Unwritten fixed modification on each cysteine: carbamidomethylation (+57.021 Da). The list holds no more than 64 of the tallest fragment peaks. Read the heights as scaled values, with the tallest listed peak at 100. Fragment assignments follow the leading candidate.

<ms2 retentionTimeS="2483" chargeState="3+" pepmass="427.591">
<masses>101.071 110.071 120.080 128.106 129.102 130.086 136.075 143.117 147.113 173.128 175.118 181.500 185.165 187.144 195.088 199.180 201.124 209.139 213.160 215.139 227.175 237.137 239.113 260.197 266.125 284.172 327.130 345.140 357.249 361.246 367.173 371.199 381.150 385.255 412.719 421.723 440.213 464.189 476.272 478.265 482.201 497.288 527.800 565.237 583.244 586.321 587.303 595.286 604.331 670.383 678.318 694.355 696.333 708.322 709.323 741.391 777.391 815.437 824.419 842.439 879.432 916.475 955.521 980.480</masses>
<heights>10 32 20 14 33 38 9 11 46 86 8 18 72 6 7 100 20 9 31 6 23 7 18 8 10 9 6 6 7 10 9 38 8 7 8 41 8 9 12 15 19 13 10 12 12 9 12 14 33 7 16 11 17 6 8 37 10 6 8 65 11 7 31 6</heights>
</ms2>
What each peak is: 147.11 is y1 +K, 260.20 is y2 +I, 361.25 is y3 +T, 476.27 is y4 +D, 604.33 is y5 +Q, 741.39 is y6 +H, 371.20 is y6²⁺, 842.44 is y7 +T, 421.72 is y7²⁺, 955.52 is y8 +L, 478.27 is y8²⁺, 527.80 is y9²⁺ +V, 227.18 is b2 +LI, 129.10 is y1-H2O, 130.09 is y1-NH3, 586.32 is y5-H2O, 587.30 is y5-NH3, 412.72 is y7-H2O²⁺, 199.18 is a2, 185.17 is internal IV-CO, 187.14 is internal LT-CO, 213.16 is internal IV, 215.14 is internal LT, 239.11 is internal TH, 266.13 is internal HQ, 327.13 is internal QDT-H2O, 345.14 is internal QDT, 367.17 is internal THQ, 381.15 is internal HQD, 482.20 is internal THQD, 101.07 is immonium Q, 110.07 is immonium H
Top candidate: LIVLTHQDTIK [99%]
Modified residues: none; Formula: C58H101N15O17; Matched intensity: 66%; Protein match: Uncharacterized protein (TGME49_266080, S8EZ69); Residues: 611-621; Neutral mass: 1279.751 Da; Stretches of unproven order: none

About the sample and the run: The origin of the sample is Toxoplasma gondii ME49. The sample: strain: ME49; extract: in-gel tryptic digest. The protein sample was treated with trypsin for digestion. The spectra were recorded on Orbitrap Eclipse.